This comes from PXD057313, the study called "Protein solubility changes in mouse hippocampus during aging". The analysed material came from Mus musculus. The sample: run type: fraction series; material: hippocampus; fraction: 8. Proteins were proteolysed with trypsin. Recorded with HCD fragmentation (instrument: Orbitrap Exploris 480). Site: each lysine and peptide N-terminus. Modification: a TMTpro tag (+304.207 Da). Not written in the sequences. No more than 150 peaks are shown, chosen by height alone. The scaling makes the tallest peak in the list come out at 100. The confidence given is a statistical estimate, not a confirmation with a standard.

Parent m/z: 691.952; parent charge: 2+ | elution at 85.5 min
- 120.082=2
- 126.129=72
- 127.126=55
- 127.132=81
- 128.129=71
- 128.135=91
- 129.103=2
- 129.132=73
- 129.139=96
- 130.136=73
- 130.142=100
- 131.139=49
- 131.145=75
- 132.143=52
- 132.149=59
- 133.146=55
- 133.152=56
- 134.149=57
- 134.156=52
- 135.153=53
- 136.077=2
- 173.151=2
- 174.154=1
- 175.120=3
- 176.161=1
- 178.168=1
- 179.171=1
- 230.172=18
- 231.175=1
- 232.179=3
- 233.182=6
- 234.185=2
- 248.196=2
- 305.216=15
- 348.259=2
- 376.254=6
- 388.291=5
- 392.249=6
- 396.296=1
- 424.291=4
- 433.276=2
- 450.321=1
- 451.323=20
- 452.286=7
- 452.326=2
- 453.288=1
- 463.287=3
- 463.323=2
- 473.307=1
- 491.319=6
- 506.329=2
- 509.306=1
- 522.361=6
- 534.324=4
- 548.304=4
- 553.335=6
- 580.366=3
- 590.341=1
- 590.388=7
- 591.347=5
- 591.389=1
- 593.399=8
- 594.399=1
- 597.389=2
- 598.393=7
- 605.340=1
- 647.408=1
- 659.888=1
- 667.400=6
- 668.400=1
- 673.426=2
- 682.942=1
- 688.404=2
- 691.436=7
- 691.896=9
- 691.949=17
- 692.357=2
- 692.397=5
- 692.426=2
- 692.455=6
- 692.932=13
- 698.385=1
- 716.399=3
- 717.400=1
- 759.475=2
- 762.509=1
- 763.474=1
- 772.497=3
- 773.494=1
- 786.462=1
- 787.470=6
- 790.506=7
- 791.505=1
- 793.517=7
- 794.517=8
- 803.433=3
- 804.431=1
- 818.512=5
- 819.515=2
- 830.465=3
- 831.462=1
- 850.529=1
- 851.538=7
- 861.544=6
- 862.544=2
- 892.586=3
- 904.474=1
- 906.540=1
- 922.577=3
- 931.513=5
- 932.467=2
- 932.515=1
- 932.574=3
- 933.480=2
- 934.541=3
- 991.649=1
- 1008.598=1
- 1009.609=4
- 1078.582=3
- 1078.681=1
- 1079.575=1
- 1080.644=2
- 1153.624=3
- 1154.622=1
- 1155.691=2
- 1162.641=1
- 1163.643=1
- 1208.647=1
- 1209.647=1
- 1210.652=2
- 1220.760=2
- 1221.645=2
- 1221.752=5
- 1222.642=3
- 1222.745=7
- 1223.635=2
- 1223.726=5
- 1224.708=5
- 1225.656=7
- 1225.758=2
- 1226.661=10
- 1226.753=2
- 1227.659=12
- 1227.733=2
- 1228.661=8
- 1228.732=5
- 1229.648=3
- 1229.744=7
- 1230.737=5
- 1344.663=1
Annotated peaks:
tag reporter 126.129
tag reporter 127.126
tag reporter 127.132
tag reporter 128.129
tag reporter 128.135
tag reporter 129.132
tag reporter 129.139
tag reporter 130.136
tag reporter 130.142
tag reporter 131.139
tag reporter 131.145
tag reporter 132.143
tag reporter 132.149
tag reporter 133.146
tag reporter 133.152
tag reporter 134.149
tag reporter 134.156
tag reporter 135.153
cleaved tag 305.216
b1 392.249
y1 451.323
y1 M+1 452.326
a2 463.323
b2-H2O 473.307
b2 491.319
y2 522.361
b3 590.388
b3 M+1 591.389
y3 593.399
y3 M+1 594.399
b4-H2O 673.426
precursor-H2O++ 682.942
precursor++ 691.949
a5 762.509
b5-H2O 772.497
b5-H2O M+1 773.494
b5 790.506
b5 M+1 791.505
y5 793.517
b6 861.544
b6 M+1 862.544
y6 892.586
b7 932.574
y7 991.649
Proposed peptides:
* SVVTVAAK: very high
Formula: C50[13C]14H113N11[15N]4O17
Calculated monoisotopic mass: 1381.8790 Da
Backbone bonds with an ion: 6 of 7
Stretches of unproven order: T4-V5